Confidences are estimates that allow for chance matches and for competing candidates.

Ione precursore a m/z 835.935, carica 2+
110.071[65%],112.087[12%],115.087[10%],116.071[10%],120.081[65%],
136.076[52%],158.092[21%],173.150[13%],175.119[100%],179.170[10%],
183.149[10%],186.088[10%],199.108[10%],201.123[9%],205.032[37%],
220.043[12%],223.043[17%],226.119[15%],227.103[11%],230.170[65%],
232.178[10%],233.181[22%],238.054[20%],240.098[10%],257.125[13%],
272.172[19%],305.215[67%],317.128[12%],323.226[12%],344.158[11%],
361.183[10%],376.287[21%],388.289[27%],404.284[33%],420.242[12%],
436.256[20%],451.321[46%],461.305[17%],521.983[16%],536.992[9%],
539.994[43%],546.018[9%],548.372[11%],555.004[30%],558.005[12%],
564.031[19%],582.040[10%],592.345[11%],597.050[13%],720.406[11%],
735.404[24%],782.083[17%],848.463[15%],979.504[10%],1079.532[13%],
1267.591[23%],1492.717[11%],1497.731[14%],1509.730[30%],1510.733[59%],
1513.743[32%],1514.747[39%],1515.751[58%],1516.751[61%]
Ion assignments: y1 +R = 175.119, y3 +GE = 361.183, y9 = 1079.532, y11 +GM = 1267.591, b1 +[TMTpro]-V = 404.284, b2 +G = 461.305, b3 +M = 592.345, b4 +Q = 720.406, b5 +Q = 848.463, b6 +M = 979.504, y1-NH3 = 158.092, y3-NH3 = 344.158, a1 = 376.287, int. GMQ = 317.128, imm R-NH3 = 112.087, imm F = 120.081, tag ion = 305.215
Putative IDs:
1. [TMTpro]-VGMQQMFALGER 99%
Modifications: a TMTpro tag on the N-terminus
Chemical formula: C66[13C]7H120N18[15N]2O20S2
Calculated mass: 1669.8605 Da
Share of listed intensity explained: 29%
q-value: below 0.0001
Protein: Lysophosphatidic acid phosphatase type 6 (ACP6, Q9NPH0)
Position in protein: 127-138
Measured neutral mass: 1669.855 Da

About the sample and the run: Species sampled: Homo sapiens. Sample conditions: strain: LNCaP; material: nuclear lysate. Digestion protease: trypsin. The peptide ions were fragmented by HCD; the mass spectrometer was Orbitrap Exploris 480.